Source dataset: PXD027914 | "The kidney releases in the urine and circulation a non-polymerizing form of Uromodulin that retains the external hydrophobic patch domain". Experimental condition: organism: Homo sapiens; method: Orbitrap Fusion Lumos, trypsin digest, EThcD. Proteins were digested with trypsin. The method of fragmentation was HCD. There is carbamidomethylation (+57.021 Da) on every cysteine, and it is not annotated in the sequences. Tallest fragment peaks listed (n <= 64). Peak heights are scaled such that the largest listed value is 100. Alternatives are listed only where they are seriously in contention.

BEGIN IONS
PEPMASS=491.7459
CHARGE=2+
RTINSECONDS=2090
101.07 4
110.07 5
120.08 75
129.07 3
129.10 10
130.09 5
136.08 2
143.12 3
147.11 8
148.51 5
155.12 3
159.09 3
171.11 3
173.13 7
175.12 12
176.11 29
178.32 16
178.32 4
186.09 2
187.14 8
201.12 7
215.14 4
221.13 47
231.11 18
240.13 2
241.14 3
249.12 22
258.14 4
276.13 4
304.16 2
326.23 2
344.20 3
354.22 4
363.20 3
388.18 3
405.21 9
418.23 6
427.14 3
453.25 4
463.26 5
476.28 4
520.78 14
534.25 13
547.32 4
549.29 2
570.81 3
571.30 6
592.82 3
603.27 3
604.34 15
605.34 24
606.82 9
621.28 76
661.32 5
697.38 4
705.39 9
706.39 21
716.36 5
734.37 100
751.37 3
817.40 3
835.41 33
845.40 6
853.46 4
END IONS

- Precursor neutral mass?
  In daltons, 981.477, from (m/z − 1.00728) × 2.

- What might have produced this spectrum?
  FTLSETER
Confidence: 0.99

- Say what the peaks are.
  175.12 y1+; 304.16 y2+; 405.21 y3+; 534.25 y4+; 621.28 y5+; 734.37 y6+; 835.41 y7+; 249.12 b2+; 388.18 y3-NH3+; 603.27 y5-H2O+; 716.36 y6-H2O+; 817.40 y7-H2O+; 231.11 b2-H2O+; 344.20 b3-H2O+; 661.32 b6-H2O+; 221.13 a2+; 173.13 int LS-CO; 187.14 int TL-CO; 201.12 int LS; 215.14 int TL; 120.08 immonium F

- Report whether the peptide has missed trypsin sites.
  None were missed.

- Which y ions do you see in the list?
  y1, y2, y3, y4, y5, y6 and y7.